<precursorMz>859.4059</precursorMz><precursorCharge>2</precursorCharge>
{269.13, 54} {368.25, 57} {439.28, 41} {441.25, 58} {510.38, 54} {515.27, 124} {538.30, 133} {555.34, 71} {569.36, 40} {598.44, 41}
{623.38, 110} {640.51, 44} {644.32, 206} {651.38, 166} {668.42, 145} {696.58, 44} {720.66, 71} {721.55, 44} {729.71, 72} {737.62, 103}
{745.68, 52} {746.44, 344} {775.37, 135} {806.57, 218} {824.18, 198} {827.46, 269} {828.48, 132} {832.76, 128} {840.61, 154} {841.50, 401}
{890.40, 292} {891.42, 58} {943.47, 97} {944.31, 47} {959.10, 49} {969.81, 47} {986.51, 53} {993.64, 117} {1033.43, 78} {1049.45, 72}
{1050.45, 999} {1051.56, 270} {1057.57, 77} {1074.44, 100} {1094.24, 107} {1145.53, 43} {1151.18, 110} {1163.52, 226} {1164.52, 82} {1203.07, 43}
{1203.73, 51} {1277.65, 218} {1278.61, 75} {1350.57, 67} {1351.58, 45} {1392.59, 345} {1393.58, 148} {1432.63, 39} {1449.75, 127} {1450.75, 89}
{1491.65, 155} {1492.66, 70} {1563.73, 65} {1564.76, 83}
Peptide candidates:
1. ILVDNLC[Carbamidomethyl]DMEM[Oxidation]VNK[Label:13C(6)15N(2)], probability 99%
Calculated monoisotopic mass: 1716.7976 Da
Bond coverage: 12 of 13
Protein: Protein phosphatase 1 regulatory subunit 12A (PPP1R12A, O14974)
Residues: 250-263
Protein's organism: Homo sapiens
Neutral mass: 1716.797 Da
Order not fixed by the main ion series: none
Peaks accounted for: 269.13: y2 | 368.25: y3 | 515.27: y4 | 644.32: y5 | 775.37: y6 | 890.40: y7 | 1050.45: y8 | 1163.52: y9 | 1277.65: y10 | 1392.59: y11 | 1491.65: y12 | 746.44: y12(2+) | 441.25: b4 | 555.34: b5 | 668.42: b6 | 828.48: b7 | 943.47: b8 | 1074.44: b9 | 1203.73: b10 | 1350.57: b11 | 1449.75: b12 | 1563.73: b13 | 1033.43: y8-NH3 | 1145.53: y9-H2O | 538.30: b5-NH3 | 651.38: b6-NH3 | 1057.57: b9-NH3 | 1432.63: b12-NH3 | 640.51: a6 | 891.42: y7 isotope | 944.31: b8 isotope | 1051.56: y8 isotope | 1164.52: y9 isotope | 1278.61: y10 isotope | 1351.58: b11 isotope | 1393.58: y11 isotope | 1450.75: b12 isotope | 1492.66: y12 isotope

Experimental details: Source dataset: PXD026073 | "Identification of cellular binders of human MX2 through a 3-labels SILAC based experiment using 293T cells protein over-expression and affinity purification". The sample was sourced from Homo sapiens. Conditions of this sample: strain: 293T; material: cell lysate; extract: streptavidin affinity purification. The protein sample was treated with trypsin for digestion. The instrument in this experiment was LTQ Orbitrap Velos. Fragment masses are of low resolution, good to about 0.5 m/z.